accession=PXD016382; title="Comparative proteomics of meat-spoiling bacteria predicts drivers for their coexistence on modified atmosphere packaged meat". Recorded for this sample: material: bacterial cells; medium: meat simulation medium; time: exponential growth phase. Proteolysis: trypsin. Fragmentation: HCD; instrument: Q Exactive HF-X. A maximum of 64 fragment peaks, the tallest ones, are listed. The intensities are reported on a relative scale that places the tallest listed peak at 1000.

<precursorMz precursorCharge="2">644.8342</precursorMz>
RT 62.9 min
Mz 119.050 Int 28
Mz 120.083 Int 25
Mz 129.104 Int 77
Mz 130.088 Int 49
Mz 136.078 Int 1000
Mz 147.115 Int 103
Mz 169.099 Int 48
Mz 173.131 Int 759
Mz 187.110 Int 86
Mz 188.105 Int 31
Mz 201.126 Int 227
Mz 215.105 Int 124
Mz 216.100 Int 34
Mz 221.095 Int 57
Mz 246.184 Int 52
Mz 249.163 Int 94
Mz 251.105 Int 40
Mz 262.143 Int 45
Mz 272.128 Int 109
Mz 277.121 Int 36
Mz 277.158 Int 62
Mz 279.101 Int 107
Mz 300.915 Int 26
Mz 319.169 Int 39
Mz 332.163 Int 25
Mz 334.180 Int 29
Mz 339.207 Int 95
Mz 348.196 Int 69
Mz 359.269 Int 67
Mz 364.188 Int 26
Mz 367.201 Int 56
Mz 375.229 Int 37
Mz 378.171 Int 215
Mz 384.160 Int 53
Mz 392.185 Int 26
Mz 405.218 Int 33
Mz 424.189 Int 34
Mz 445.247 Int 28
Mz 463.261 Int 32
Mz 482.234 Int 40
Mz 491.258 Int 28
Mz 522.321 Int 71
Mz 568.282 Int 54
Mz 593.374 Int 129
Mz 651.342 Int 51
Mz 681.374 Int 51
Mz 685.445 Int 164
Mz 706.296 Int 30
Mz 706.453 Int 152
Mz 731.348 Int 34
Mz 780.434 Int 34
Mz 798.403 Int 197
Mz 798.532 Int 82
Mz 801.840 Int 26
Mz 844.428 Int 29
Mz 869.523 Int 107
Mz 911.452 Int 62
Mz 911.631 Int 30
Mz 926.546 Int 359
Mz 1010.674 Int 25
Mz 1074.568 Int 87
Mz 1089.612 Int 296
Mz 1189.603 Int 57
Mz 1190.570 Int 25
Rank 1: VDYLFEFLDK
Confidence in the match: almost certain
Also possible: none
Monoisotopic mass: 1287.6387 Da
Precursor error: +11.7 ppm
Share of listed intensity explained: 33%
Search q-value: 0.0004
Organism: Leuconostoc gelidum
Matched peaks:
ion	m/z
imm. F	120.083
y1-H2O+	129.104
y1-NH3+	130.088
imm. Y	136.078
y1+	147.115
a2+	187.110
b2+	215.105
y2+	262.143
y3+	375.229
b3+	378.171
internal DYL	392.185
internal FEF	424.189
a4+	463.261
b4+	491.258
y5+	651.342
y8+	1074.568
y9+	1189.603
Probable second peptide in the scan: SLYGYLAYLVK, charge 2, m/z 645.37; its peaks: b2+ 201.126, y2+ 246.184, y3+ 359.269, y5+ 593.374, y7+ 869.523, y8+ 926.546, y9+ 1089.612